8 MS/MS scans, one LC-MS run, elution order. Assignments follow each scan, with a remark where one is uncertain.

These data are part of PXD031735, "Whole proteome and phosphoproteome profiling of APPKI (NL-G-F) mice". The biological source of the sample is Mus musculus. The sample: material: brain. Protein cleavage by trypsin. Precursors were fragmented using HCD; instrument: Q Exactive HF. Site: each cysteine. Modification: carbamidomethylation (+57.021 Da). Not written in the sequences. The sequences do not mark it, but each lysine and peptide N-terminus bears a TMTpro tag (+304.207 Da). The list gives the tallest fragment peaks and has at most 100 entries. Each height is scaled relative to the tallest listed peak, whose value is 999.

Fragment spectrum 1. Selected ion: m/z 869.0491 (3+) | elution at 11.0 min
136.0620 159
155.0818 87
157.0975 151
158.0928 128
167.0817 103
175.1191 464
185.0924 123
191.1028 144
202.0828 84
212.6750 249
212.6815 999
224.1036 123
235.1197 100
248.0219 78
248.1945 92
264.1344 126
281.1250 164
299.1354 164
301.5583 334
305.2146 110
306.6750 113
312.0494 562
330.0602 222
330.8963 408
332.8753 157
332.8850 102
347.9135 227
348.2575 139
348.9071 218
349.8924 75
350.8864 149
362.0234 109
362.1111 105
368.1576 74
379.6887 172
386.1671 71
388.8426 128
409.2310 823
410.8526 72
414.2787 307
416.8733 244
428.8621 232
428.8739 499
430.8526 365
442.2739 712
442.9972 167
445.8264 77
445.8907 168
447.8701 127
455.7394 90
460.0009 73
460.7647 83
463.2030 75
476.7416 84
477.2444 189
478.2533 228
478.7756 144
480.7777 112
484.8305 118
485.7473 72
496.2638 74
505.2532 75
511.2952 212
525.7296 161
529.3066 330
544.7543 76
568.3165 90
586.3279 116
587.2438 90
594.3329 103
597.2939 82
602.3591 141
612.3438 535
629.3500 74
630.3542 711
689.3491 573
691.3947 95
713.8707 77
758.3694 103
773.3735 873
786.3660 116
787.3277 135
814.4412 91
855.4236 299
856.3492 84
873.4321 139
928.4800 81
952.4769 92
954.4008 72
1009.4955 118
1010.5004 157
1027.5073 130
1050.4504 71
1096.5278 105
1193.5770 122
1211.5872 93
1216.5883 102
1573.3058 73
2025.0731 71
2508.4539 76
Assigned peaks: y1 at 175.12, y3 at 409.23, y6 at 787.33, b1 at 442.27, b2 at 529.31, b3 at 630.35, b5 at 814.44, b6 at 928.48, b9 at 1216.59, y1-NH3 at 158.09, y4-H3PO4 at 478.25, y6-H3PO4 at 689.35, y7-H2O at 856.35, y8-H3PO4 at 873.43, y9-H2O at 1050.45, y9-H3PO4++ at 485.75, y9-H2O++ at 525.73, y10-H3PO4 at 1027.51, b2-H2O at 511.30, b3-H2O at 612.34, b3-H2O++ at 306.68, b6-H2O++ at 455.74, a1 at 414.28, a3 at 602.36, internal PSN-H2O at 281.13, internal PSN at 299.14, internal PSNS at 386.17, internal PSNSSN at 587.24, cleaved tag at 305.21
Interpretation: HSTPSNSSNPS(+79.97)GPPSPNS(+79.97)PHR
Est. probability: 50%
Other candidates: HSTPSNSS(+79.97)NPSGPPSPNS(+79.97)PHR, probability 15%; HSTPSNSSNPSGPPS(+79.97)PNS(+79.97)PHR, probability 15%; HSTPSNS(+79.97)SNPSGPPSPNS(+79.97)PHR, probability 15%
Species: Mus musculus; Observed mass: 2604.125 Da

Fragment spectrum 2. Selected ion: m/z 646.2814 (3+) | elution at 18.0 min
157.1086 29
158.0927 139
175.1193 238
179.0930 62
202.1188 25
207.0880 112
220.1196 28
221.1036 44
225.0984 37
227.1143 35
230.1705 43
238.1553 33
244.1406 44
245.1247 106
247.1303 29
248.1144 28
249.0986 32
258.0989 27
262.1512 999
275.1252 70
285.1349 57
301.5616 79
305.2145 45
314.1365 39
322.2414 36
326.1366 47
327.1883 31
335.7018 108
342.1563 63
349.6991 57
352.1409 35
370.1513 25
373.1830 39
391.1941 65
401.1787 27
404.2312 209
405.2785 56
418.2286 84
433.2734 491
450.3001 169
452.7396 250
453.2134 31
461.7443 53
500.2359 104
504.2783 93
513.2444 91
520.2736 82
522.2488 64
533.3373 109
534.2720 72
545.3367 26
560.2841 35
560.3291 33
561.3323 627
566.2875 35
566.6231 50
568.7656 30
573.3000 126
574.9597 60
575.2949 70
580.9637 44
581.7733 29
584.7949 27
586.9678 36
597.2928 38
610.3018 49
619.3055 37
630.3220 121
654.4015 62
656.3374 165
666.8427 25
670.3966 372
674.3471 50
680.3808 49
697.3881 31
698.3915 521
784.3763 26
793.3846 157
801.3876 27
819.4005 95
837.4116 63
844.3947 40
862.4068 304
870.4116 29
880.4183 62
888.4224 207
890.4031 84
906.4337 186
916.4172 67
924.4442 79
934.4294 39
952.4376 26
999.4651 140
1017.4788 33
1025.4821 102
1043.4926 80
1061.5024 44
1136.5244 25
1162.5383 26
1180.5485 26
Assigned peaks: y1 at 175.12, y2 at 262.15, y3 at 391.19, y4 at 504.28, b1 at 433.27, b2 at 561.33, b3 at 698.39, b3++ at 349.70, b4++ at 418.23, y1-H2O at 157.11, y1-NH3 at 158.09, y2-H2O at 244.14, y2-NH3 at 245.12, y3-H2O at 373.18, y5-H3PO4 at 573.30, y6-H3PO4 at 674.35, y7-H3PO4 at 837.41, b3-H2O at 680.38, b5-H3PO4++ at 452.74, b6-H3PO4++ at 534.27, b7-H3PO4++ at 584.79, a1 at 405.28, a2 at 533.34, a3 at 670.40, internal HH-CO at 247.13, internal HH at 275.13, cleaved tag at 305.21
Interpretation: QQHHS(+79.97)YTS(+79.97)LESR
Est. probability: 98%
PTMs: phosphorylation on S5 and phosphorylation on S8; Species: Mus musculus; Observed mass: 1935.822 Da

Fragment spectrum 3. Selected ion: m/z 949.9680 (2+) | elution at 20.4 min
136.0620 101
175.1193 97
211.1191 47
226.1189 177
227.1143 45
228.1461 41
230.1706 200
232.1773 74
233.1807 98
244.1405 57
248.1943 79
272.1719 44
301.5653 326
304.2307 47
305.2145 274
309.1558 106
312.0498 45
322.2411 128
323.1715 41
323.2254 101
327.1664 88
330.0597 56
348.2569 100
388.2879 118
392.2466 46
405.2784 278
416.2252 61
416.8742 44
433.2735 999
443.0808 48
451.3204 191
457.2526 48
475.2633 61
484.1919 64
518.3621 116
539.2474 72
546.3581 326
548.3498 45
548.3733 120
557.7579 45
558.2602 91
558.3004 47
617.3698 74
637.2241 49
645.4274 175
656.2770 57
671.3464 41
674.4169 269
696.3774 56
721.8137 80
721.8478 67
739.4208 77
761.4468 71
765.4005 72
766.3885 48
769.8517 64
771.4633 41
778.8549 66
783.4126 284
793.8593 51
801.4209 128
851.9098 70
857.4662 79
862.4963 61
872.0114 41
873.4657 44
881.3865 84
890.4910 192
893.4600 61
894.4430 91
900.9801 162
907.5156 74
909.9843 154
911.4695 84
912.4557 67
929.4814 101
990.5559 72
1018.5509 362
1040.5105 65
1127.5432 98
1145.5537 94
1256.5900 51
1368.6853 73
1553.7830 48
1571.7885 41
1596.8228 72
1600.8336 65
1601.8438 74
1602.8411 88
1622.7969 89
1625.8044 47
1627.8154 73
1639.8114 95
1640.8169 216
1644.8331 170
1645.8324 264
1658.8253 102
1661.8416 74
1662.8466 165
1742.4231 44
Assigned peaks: y4 at 484.19, y6 at 656.28, y8 at 881.39, b1 at 433.27, b2 at 546.36, b3 at 674.42, b4 at 761.45, b5 at 890.49, b6 at 1018.55, b13++ at 857.47, y2-H3PO4 at 244.14, y5-H3PO4 at 457.25, y6-H3PO4 at 558.30, y8-H3PO4 at 783.41, y9-H3PO4 at 911.47, y10-H3PO4 at 1040.51, y11-H3PO4 at 1127.54, y13-H3PO4 at 1368.69, b5-NH3 at 873.47, a1 at 405.28, a2 at 518.36, a5 at 862.50, a6 at 990.56, p-H3PO4++ at 900.98, internal PQT-H2O at 309.16, internal PQT at 327.17, cleaved tag at 305.21
Interpretation: QLQSEQPQTAAARS(+79.97)
Est. probability: 99%
PTMs: phosphorylation on S14; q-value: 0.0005; Species: Mus musculus; Observed mass: 1897.921 Da

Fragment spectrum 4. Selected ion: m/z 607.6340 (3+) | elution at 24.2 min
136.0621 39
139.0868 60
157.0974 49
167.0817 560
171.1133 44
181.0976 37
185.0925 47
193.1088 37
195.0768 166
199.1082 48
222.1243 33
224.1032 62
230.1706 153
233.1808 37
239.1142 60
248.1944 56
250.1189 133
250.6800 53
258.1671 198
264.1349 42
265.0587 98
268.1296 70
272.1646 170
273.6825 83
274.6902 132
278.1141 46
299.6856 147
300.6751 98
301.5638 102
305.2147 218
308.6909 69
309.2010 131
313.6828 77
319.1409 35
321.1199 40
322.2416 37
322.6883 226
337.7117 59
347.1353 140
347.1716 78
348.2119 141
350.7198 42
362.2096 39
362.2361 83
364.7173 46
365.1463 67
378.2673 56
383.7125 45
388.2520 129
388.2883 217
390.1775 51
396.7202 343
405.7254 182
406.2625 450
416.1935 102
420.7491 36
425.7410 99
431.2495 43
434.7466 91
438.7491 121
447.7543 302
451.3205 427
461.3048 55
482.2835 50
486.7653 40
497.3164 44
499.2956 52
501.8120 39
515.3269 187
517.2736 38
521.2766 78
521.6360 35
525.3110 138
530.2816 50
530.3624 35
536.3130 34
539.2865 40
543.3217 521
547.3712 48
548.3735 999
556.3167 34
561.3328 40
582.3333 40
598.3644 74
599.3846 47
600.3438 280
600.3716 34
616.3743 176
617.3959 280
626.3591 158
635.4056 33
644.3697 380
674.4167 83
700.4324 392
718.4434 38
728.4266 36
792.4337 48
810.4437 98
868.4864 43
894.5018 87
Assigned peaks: y1 at 451.32, y2 at 548.37, y2++ at 274.69, b1 at 406.26, b2 at 543.32, b2++ at 272.16, b3 at 644.37, b3++ at 322.69, y2-H2O at 530.36, y3-H3PO4 at 617.40, y3-H3PO4++ at 309.20, y4-H3PO4 at 718.44, b2-H2O at 525.31, b3-H2O at 626.36, b3-H2O++ at 313.68, b4-H2O++ at 362.21, b5-H3PO4 at 810.44, b5-H3PO4++ at 405.73, a1 at 378.27, a2 at 515.33, a3 at 616.37, internal TP-CO at 171.11, internal TP-H2O at 181.10, internal TP at 199.11, internal HT at 239.11, internal PS(+79.97) at 265.06, cleaved tag at 305.21
Interpretation: THTPS(+79.97)PTS(+79.97)PK
Est. probability: 90%
PTMs: phosphorylation on S5 and phosphorylation on S8; Species: Mus musculus; Observed mass: 1819.880 Da

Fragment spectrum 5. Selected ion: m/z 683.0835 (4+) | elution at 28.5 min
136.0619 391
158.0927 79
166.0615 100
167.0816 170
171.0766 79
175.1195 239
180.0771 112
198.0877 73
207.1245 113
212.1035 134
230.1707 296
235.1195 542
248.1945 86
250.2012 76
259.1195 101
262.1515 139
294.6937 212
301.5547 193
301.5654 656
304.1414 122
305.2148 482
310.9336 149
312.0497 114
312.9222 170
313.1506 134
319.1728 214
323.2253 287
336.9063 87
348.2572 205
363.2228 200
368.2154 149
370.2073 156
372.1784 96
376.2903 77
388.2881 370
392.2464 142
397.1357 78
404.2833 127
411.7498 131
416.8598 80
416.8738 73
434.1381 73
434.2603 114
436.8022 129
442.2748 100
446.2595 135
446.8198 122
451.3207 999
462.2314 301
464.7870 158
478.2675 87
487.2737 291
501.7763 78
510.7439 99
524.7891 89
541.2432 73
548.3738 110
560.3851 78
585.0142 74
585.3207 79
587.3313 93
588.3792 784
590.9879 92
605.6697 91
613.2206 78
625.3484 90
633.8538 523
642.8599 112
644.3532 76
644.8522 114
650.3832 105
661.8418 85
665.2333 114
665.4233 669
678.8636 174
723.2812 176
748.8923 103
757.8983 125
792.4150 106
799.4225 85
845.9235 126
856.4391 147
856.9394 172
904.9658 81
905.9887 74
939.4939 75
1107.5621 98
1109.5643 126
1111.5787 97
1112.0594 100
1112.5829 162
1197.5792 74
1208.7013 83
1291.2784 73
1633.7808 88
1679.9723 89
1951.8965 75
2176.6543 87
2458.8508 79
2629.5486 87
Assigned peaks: y1 at 451.32, y2 at 588.38, y2++ at 294.69, y3++ at 363.22, y4++ at 411.75, b1 at 404.28, b2 at 560.39, b6++ at 487.27, b8++ at 587.33, b9++ at 644.35, y5-H3PO4++ at 446.26, b6-H2O++ at 478.27, b10-H3PO4++ at 678.86, b12-H3PO4++ at 757.90, a1 at 376.29, internal PHH at 372.18, cleaved tag at 305.21, b9++ 13C at 644.85
Interpretation: VRPNSDLSNS(+79.97)TGQS(+79.97)PHHK
Est. probability: 95%
PTMs: phosphorylation on S10 and phosphorylation on S14; Species: Mus musculus; Observed mass: 2728.305 Da

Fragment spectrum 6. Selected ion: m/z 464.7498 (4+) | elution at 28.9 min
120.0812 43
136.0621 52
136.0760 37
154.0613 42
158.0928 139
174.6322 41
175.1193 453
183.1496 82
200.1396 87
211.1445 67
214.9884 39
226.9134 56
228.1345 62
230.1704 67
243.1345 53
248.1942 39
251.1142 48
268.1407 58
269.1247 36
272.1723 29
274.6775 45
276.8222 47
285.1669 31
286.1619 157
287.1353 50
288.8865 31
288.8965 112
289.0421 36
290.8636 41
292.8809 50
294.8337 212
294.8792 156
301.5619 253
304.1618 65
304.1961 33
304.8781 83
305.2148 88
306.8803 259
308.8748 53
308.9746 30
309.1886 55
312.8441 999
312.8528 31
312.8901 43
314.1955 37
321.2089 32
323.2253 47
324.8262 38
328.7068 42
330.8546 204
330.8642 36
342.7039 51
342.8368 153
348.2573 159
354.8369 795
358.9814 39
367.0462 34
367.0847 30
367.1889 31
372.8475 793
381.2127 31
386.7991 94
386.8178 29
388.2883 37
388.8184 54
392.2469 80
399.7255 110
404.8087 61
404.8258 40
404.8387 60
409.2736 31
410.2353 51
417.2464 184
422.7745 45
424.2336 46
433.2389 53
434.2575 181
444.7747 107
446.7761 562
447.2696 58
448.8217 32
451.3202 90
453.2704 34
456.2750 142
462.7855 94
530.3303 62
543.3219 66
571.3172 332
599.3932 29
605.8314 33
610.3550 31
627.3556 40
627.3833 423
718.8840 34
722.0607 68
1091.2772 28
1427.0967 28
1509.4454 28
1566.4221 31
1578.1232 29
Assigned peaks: y1 at 175.12, y2 at 304.16, y3 at 417.25, y4 at 530.33, y5 at 627.38, y5++ at 314.20, y7++ at 456.28, y9++ at 571.32, y9+++ at 381.21, y9++++ at 286.16, b1 at 392.25, b2++ at 274.68, y1-NH3 at 158.09, y2-NH3 at 287.14, y5-NH3 at 610.36, y7-H2O++ at 447.27, y10-H3PO4++ at 605.83, b3-H3PO4++ at 309.19, b5-H3PO4++ at 424.23, internal PLLE at 453.27, cleaved tag at 305.21
Interpretation: SRS(+79.97)TEQRPLLER
Est. probability: 98%
PTMs: phosphorylation on S3; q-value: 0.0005; Species: Mus musculus; Observed mass: 1854.970 Da

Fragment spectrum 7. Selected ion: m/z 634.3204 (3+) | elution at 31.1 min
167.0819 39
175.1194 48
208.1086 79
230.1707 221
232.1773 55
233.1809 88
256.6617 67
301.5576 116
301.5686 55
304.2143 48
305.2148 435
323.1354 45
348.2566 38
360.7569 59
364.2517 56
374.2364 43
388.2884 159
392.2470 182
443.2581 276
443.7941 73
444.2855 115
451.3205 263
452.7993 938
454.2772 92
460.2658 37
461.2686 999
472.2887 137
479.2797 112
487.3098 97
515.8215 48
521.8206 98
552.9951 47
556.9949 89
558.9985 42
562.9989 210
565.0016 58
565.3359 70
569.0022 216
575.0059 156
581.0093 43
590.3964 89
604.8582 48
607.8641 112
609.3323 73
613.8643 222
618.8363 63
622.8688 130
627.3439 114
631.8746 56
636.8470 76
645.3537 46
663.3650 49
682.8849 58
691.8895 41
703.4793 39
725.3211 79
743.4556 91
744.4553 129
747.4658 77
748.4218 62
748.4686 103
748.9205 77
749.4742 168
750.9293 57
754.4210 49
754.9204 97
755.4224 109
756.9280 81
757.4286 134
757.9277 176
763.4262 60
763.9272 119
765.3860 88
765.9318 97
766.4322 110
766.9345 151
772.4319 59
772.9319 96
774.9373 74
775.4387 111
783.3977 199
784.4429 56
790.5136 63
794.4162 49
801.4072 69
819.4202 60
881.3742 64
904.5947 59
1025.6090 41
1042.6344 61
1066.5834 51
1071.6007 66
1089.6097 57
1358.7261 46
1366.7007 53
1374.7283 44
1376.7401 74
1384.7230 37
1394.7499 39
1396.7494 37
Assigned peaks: y1 at 451.32, y2++ at 304.21, y3++ at 360.76, y5 at 904.59, y5++ at 452.80, b1 at 392.25, y2-NH3 at 590.40, y3-NH3 at 703.48, y4-NH3 at 790.51, y5-H2O++ at 443.79, y5-NH3++ at 444.29, y6-H3PO4++ at 487.31, y9-H3PO4++ at 622.87, b2-H3PO4 at 461.27, b4-H3PO4 at 645.35, b4-H2O at 725.32, a1 at 364.25, internal PSLR at 454.28, cleaved tag at 305.21
Interpretation: SS(+79.97)PSSS(+79.97)PSLRK
Est. probability: 75%
Other candidates: SSPSS(+79.97)S(+79.97)PSLRK, probability 20%
Species: Mus musculus; Observed mass: 1899.939 Da

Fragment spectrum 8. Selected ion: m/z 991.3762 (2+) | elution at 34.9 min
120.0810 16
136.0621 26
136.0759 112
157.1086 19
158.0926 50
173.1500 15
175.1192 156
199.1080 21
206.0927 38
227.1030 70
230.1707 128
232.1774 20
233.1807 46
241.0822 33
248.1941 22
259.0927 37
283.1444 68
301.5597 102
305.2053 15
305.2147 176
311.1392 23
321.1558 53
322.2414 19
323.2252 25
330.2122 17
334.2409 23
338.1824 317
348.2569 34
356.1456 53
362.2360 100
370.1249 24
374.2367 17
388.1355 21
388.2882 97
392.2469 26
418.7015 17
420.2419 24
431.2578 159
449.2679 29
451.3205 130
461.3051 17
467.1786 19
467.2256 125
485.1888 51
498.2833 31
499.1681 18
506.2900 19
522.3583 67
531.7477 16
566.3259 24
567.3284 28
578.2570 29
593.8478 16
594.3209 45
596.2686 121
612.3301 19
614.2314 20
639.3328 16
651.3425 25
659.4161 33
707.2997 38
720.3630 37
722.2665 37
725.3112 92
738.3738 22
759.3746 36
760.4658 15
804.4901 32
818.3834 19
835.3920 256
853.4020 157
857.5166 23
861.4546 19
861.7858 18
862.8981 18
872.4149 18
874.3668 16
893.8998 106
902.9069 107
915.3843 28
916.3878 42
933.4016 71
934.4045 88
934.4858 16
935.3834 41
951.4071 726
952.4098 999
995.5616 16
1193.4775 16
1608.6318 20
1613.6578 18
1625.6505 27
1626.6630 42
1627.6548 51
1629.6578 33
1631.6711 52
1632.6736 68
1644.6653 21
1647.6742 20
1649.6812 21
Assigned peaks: y1 at 175.12, y2 at 338.18, y3 at 467.23, y4 at 596.27, y5 at 725.31, y7 at 951.41, b1 at 362.24, y1-H2O at 157.11, y1-NH3 at 158.09, y2-NH3 at 321.16, y4-H2O at 578.26, y5-H2O at 707.30, y7-H2O at 933.40, b2-H3PO4 at 431.26, b3-H3PO4 at 594.32, b4-H3PO4 at 651.34, a1 at 334.24, internal PEE at 356.15, internal EEE-H2O at 370.12, internal EEE at 388.14, internal PEEE at 485.19, internal PEEEE at 614.23, immonium Y at 136.08, cleaved tag at 305.21
Interpretation: GS(+79.97)YGS(+79.97)DPEEEEYR
Est. probability: 98%
PTMs: phosphorylation on S2 and phosphorylation on S5; Species: Mus musculus; Observed mass: 1980.738 Da